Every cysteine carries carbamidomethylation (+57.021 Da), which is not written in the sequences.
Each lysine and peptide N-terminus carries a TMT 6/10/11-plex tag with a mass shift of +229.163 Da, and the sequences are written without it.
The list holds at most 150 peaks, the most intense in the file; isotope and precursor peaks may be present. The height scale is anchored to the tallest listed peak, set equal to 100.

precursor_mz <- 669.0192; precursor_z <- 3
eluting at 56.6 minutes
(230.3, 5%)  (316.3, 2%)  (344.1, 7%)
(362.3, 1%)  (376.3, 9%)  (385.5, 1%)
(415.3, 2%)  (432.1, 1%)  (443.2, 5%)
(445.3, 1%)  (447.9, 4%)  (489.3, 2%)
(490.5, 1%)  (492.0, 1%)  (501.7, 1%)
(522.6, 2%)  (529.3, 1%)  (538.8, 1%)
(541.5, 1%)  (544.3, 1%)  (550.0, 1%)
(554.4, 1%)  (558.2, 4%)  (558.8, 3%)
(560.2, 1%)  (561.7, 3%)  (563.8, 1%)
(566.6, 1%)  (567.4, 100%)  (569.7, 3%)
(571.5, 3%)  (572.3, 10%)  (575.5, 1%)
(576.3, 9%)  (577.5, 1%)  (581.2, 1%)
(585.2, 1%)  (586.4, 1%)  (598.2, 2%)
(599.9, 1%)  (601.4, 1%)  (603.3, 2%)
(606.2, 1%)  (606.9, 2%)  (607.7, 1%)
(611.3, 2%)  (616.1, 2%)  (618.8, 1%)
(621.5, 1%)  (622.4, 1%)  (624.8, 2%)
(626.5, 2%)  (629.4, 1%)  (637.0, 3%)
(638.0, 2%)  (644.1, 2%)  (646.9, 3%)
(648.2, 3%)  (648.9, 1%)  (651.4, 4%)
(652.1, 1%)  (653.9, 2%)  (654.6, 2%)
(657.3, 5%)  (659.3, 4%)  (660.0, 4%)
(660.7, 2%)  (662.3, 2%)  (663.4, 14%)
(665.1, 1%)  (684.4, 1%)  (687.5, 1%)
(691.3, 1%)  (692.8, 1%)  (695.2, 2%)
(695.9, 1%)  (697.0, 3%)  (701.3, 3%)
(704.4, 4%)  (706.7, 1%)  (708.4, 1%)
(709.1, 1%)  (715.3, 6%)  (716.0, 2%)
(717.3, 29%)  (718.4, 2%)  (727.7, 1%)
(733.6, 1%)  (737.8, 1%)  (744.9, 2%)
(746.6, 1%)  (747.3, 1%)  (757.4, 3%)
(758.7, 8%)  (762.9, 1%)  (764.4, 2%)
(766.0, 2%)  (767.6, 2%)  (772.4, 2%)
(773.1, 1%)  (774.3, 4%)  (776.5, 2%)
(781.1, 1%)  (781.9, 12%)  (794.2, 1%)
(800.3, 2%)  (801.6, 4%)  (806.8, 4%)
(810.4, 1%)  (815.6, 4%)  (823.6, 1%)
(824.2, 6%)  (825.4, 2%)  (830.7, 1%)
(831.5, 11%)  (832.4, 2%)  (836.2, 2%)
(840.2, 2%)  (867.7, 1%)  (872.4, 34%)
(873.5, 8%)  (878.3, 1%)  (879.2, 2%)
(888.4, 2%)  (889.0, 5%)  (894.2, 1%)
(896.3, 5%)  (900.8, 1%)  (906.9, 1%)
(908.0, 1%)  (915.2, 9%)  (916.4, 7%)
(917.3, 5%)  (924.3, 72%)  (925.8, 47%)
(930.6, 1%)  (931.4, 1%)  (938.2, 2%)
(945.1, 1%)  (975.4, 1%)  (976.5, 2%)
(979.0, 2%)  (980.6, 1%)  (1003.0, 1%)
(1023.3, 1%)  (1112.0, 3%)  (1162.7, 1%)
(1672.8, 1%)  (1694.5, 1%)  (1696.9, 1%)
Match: NVEGQDMLYQSLK plus a sodium ion in place of a proton (+21.982 Da), site not determined
Probability correct: 90%
Observed mass: 2004.036 Da
Ion assignments:
376.3: y1
489.3: y2
576.3: y3
704.4: y4
717.3: y10(2+)
781.9: y11(2+)
831.5: y12(2+)
344.1: b1
443.2: b2
572.3: b3
757.4: b5
569.7: b8(2+)
651.4: b9(2+)
715.3: b10(2+)
758.7: b11(2+)
415.3: a2
663.4: precursor-H2O(3+)
577.5: y3 M+1

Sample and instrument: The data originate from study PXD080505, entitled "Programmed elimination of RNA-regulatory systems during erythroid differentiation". Species in the dataset: Homo sapiens and Mus musculus. Recorded for this sample: material: sorted blood reticulocytes; method: TMT multiplexed, SPS-MS3 with FAIMS; fraction: BPRP fraction 05. Cleavage enzyme: trypsin. Which fragmentation method? CID. Fragments were measured at unit resolution, so match them within 0.5 m/z.